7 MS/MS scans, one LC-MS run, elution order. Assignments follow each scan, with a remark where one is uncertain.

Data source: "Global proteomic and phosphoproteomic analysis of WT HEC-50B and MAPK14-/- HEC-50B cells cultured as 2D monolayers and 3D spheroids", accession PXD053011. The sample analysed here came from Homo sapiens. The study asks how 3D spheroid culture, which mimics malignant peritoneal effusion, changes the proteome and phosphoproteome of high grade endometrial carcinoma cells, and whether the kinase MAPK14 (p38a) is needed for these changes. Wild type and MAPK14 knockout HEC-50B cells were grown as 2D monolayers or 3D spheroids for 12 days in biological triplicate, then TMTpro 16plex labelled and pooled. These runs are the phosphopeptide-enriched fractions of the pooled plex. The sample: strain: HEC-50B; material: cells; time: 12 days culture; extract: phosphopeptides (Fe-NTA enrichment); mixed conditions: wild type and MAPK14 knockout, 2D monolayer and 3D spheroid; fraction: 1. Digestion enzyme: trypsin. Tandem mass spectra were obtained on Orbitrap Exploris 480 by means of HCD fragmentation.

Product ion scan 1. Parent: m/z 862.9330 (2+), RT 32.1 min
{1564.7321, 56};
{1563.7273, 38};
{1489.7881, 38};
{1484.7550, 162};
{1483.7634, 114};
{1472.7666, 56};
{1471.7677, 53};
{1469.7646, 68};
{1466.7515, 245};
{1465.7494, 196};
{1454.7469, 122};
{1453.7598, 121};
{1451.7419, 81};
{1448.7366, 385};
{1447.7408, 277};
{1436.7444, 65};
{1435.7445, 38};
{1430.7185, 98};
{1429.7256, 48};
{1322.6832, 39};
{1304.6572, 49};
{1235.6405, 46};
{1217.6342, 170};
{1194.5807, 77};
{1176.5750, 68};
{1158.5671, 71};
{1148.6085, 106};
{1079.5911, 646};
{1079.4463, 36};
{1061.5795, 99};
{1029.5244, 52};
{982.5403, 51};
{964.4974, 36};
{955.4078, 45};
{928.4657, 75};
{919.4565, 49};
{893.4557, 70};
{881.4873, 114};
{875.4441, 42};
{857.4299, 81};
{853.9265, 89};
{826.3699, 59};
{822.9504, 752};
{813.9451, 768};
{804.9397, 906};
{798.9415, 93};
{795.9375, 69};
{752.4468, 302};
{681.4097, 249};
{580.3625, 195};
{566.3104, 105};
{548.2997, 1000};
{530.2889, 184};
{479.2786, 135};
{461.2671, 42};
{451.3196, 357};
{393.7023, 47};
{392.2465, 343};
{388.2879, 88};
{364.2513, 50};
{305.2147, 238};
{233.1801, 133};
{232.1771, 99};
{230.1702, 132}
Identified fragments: 305.2147 whole tag; 364.2513 a1; 392.2465 b1; 451.3196 y1; 461.2671 b2-H2O; 479.2786 b2; 548.2997 b3-H3PO4; 580.3625 y2; 681.4097 y3; 752.4468 y4; 813.9451 parent-H3PO4++; 826.3699 b5-H2O; 853.9265 parent-H2O++; 875.4441 b6-H3PO4; 881.4873 y5; 955.4078 b6-H2O; 982.5403 y6; 1061.5795 y7-H2O; 1079.5911 y7; 1148.6085 y8-H3PO4; 1176.5750 b9-H3PO4; 1235.6405 y9-H3PO4
Ranked matches:
#1 [TMTpro]-SSS[Phospho]PTEATEK[TMTpro] | 99%
Bonds covered: 9 of 9
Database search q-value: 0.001
From protein: C-type mannose receptor 2 (MRC2, Q9UBG0)
Measured neutral mass: 1723.851 Da
Order taken from the database: none

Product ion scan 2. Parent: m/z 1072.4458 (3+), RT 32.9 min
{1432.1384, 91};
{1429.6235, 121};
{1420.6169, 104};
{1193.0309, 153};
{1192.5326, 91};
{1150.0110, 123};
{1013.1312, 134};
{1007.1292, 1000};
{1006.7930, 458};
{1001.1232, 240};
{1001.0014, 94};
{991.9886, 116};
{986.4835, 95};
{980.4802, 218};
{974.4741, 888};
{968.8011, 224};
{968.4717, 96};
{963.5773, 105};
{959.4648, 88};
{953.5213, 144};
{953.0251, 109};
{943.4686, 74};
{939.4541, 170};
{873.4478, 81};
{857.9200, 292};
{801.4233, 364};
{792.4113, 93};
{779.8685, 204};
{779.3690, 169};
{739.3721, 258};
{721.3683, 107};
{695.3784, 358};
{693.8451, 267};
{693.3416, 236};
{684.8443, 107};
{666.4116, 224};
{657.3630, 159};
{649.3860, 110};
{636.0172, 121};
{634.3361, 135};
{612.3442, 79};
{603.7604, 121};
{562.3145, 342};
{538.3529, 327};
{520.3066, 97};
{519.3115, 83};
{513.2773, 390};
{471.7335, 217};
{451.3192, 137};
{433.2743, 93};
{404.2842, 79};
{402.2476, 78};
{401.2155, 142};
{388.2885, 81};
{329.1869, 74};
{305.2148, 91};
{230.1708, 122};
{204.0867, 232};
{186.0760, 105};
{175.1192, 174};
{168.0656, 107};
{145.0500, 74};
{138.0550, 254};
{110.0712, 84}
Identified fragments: 175.1192 y1; 305.2148 whole tag; 401.2155 y3; 404.2842 b1; 519.3115 b2; 634.3361 b3; 693.3416 y11++; 693.8451 y11++ M+1; 721.3683 b4; 779.3690 y13++; 779.8685 y13++ M+1
Ranked matches:
#1 [TMTpro]-VDDSPS[Phospho]TSGGS[Phospho]SDGDQRESVQQEPER isolated at M+2 | 15%
#2 [TMTpro]-VDDSPS[Phospho]TS[Phospho]GGSSDGDQRESVQQEPER isolated at M+2 | 15%
#3 [TMTpro]-VDDSPS[Phospho]TSGGSS[Phospho]DGDQRESVQQEPER isolated at M+2 | 15%
#4 [TMTpro]-VDDSPS[Phospho]T[Phospho]SGGSSDGDQRESVQQEPER isolated at M+2 | 5%
The site of the modification is ambiguous.
Measured neutral mass: 3214.316 Da (M+2 peak)

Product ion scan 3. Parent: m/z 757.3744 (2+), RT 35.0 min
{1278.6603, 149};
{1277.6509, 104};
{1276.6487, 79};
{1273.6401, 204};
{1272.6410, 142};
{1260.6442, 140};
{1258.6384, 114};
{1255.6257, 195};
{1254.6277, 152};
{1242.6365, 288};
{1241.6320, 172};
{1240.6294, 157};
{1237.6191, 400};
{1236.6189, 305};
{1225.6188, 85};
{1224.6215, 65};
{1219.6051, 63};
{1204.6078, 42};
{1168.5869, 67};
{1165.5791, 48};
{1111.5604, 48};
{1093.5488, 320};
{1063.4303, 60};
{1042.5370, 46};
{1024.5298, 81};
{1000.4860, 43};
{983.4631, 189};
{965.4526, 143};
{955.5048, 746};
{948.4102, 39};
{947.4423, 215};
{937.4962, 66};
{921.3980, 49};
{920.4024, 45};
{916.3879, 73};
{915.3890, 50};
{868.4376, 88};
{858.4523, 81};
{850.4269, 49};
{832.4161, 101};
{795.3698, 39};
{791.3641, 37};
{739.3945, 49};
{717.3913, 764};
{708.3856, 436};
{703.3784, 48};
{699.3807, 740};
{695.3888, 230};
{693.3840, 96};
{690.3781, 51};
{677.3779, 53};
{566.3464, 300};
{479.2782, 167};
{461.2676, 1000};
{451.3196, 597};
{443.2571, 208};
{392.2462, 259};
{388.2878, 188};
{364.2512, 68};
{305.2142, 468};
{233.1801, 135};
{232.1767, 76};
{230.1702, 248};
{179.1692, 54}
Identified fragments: 305.2142 whole tag; 364.2512 a1; 392.2462 b1; 451.3196 y1; 461.2676 b2-H3PO4; 566.3464 y2; 677.3779 y3-H2O; 695.3888 y3; 708.3856 parent-H3PO4++; 850.4269 b5-H3PO4; 858.4523 y4; 920.4024 a5; 921.3980 a5 M+1; 937.4962 y5-H2O; 948.4102 b5; 955.5048 y5; 965.4526 b6-H3PO4; 1024.5298 y6-H3PO4; 1063.4303 b6
Ranked matches:
#1 [TMTpro]-SS[Phospho]PYEDK[TMTpro] | 98%
Bonds covered: 6 of 6
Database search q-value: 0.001
From protein: Serine/arginine repetitive matrix protein 2 (SRRM2, Q9UQ35)
Measured neutral mass: 1512.734 Da
Order taken from the database: none

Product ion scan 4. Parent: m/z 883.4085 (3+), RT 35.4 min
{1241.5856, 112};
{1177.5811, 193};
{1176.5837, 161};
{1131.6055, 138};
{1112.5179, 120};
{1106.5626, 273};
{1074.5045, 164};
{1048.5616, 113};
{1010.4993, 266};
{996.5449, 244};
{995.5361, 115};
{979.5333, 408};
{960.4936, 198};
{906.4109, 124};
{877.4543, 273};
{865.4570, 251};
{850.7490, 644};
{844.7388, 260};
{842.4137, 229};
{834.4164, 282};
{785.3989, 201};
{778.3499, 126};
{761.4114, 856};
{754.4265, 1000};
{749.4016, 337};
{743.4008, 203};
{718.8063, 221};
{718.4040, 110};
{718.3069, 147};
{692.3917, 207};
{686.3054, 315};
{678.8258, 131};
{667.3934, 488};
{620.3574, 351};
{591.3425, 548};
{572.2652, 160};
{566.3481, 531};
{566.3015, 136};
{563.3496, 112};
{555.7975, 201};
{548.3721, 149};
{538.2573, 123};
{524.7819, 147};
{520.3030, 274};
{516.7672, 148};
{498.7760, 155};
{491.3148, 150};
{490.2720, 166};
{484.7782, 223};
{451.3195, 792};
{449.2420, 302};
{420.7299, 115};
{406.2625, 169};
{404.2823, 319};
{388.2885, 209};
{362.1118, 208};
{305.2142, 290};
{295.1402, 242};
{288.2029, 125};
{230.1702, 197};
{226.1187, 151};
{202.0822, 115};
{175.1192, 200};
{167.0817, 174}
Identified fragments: 305.2142 whole tag; 406.2625 b1; 451.3195 y1; 490.2720 y6++; 520.3030 b2; 524.7819 y7-H3PO4++; 563.3496 a3; 566.3481 y2; 591.3425 b3; 667.3934 y3; 692.3917 b4; 754.4265 y4; 761.4114 b5-H3PO4; 865.4570 y5-NH3; 979.5333 y6; 1048.5616 y7-H3PO4; 1112.5179 b8
Ranked matches:
#1 [TMTpro]-TNATS[Phospho]PGVNSSTS[Phospho]PQSTDK[TMTpro] isolated at M+1 | 85%
Bonds covered: 10 of 18
From protein: SLIT-ROBO Rho GTPase-activating protein 2 (SRGAP2, O75044)
Measured neutral mass: 2647.204 Da (M+1 peak)
Order taken from the database: S5-V8, N9-S13, P14-Q15

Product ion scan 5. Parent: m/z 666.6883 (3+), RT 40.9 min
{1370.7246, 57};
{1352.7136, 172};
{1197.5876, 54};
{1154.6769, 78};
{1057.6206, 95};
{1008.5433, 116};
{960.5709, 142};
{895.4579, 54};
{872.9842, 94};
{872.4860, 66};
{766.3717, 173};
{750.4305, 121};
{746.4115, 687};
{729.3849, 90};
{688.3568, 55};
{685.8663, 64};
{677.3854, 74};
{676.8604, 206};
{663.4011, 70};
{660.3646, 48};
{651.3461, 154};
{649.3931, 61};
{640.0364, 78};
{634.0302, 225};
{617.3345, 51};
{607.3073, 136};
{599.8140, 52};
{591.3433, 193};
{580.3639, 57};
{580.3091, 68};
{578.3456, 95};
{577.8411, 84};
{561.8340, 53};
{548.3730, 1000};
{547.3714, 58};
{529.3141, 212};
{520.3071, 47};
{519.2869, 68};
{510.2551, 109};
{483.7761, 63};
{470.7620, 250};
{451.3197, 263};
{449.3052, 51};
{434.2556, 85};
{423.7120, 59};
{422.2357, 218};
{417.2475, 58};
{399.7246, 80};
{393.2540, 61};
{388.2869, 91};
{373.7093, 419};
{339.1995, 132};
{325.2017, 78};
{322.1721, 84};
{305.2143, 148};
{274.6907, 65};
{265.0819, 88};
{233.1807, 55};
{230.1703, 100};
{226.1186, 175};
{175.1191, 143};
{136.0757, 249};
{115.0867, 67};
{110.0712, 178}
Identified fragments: 274.6907 y2++; 305.2143 whole tag; 339.1995 b3++; 373.7093 b4-H3PO4++; 422.2357 b5-H3PO4++; 451.3197 y1; 470.7620 b6-H3PO4++; 510.2551 internal PPLSD; 519.2869 b7-H3PO4++; 520.3071 y7-H2O++; 529.3141 y7++; 548.3730 y2; 577.8411 y8++; 578.3456 y8++ M+1; 607.3073 internal PPPLSD; 634.0302 parent-H3PO4+++; 649.3931 a3; 660.3646 b3-NH3; 663.4011 y3; 676.8604 b10-H3PO4++; 677.3854 b3; 746.4115 b4-H3PO4; 750.4305 y4; 960.5709 y6; 1057.6206 y7; 1154.6769 y8; 1352.7136 b10-H3PO4
Ranked matches:
#1 [TMTpro]-RSES[Phospho]PPPLSDPK[TMTpro] | 99%
Bonds covered: 8 of 11
From protein: Bromodomain-containing protein 3 (BRD3, Q15059)
Measured neutral mass: 1997.043 Da
Order taken from the database: R1-E3, P7-L8

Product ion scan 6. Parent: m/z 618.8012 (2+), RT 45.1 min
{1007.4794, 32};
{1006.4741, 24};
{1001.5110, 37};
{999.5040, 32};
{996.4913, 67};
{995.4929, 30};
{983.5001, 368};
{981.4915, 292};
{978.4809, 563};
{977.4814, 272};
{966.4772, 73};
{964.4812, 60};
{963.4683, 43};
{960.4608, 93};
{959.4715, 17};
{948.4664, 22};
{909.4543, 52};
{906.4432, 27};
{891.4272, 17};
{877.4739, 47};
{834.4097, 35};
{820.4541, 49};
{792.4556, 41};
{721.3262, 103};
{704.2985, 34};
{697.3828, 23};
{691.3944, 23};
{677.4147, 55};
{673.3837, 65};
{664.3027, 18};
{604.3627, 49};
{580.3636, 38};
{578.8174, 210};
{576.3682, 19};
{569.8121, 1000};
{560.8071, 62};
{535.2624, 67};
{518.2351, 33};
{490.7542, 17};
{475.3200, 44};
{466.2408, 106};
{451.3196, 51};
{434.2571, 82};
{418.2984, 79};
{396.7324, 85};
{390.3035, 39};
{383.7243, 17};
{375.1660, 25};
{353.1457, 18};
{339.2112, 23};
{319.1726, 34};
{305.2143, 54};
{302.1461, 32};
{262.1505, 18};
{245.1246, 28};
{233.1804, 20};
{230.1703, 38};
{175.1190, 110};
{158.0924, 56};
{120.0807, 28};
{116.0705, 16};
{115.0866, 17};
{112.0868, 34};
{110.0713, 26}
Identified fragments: 112.0868 Imm-R-NH3; 120.0807 Imm-F; 158.0924 y1-NH3; 175.1190 y1; 245.1246 y2-NH3; 262.1505 y2; 302.1461 y3-NH3; 305.2143 whole tag; 319.1726 y3; 390.3035 a1; 418.2984 b1; 466.2408 y4; 475.3200 b2; 535.2624 y5-H3PO4; 569.8121 parent-H3PO4++; 576.3682 a3; 604.3627 b3; 664.3027 y6-H3PO4; 673.3837 b4-H3PO4; 721.3262 y7-H3PO4; 820.4541 b5-H3PO4; 877.4739 b6-H3PO4
Ranked matches:
#1 [TMTpro]-LGES[Phospho]FGSR | 99%
Bonds covered: 7 of 7
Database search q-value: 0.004
From protein: ADP-ribosylation factor GTPase-activating protein 2 (ARFGAP2, Q8N6H7)
Measured neutral mass: 1235.588 Da
Order taken from the database: none

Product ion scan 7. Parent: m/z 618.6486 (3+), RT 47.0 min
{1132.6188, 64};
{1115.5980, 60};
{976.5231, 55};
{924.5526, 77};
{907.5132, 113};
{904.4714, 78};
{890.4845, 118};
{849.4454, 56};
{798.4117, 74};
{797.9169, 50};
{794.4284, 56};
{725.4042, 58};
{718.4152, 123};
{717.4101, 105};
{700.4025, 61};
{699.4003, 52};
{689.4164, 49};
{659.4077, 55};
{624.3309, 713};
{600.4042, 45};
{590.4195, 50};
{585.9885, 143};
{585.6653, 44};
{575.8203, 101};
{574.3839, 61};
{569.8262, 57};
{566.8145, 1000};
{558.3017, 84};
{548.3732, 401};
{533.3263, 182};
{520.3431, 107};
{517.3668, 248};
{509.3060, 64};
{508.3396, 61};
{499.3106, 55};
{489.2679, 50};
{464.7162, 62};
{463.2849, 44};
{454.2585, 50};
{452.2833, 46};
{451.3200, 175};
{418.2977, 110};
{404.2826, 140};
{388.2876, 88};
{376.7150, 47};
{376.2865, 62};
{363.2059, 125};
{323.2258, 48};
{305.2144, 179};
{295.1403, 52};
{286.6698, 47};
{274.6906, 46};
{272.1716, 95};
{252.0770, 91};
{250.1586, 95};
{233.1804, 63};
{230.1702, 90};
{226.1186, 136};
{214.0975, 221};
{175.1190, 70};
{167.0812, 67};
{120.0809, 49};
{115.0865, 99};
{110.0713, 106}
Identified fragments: 120.0809 Imm-F; 175.1190 y1; 250.1586 y4++; 272.1716 y2; 305.2144 whole tag; 363.2059 y6++; 452.2833 b1; 454.2585 y8-H3PO4++; 499.3106 y4; 509.3060 b2; 566.8145 y10-H3PO4++; 585.9885 parent-H3PO4+++; 624.3309 b3; 725.4042 y6; 794.4284 y7-H3PO4; 849.4454 b5; 907.5132 y8-H3PO4; 1132.6188 y10-H3PO4
Ranked matches:
#1 [TMTpro]-FGDPQLS[Phospho]PEARPR | 99%
Bonds covered: 8 of 12
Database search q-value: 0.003
From protein: Isoform 2 of Supervillin (SVIL, O95425-2)
Measured neutral mass: 1852.924 Da
Order taken from the database: P4-Q5, L6-S7, P8-E9, A10-R11